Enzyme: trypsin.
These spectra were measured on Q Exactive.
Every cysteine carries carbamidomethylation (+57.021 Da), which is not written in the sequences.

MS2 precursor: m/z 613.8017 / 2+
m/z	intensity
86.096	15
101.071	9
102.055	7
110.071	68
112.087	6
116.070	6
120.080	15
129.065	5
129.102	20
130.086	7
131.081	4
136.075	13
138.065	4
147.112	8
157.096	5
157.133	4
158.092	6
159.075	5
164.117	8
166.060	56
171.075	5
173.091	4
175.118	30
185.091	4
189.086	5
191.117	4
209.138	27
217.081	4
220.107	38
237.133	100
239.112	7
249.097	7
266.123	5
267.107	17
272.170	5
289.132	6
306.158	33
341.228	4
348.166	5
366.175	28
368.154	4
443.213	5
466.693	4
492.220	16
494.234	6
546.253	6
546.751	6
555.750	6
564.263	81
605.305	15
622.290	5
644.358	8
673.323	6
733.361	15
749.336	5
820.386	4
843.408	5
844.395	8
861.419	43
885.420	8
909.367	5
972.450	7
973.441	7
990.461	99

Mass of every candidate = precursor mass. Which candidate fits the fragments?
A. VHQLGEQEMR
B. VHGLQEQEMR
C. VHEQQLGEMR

Candidate C: VHEQQLGEMR. Count the b and y ions that match: 6 for A, 5 for B and 12 for C.

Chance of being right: 99%
Annotated peaks: [(86.096, "immonium L/I"), (101.071, "immonium Q"), (102.055, "immonium E"), (110.071, "immonium H"), (112.087, "immonium R-NH3"), (158.092, "y1-NH3"), (175.118, "y1"), (209.138, "a2"), (237.133, "b2"), (239.112, "int HE-CO"), (249.097, "int HE-H2O"), (267.107, "int HE"), (289.132, "y2-NH3"), (306.158, "y2"), (348.166, "b3-H2O"), (366.175, "b3"), (492.220, "y4"), (494.234, "b4"), (555.750, "y9-NH3++"), (564.263, "y9++"), (605.305, "y5"), (622.290, "b5"), (733.361, "y6"), (843.408, "y7-H2O"), (844.395, "y7-NH3"), (861.419, "y7"), (972.450, "y8-H2O"), (973.441, "y8-NH3"), (990.461, "y8")]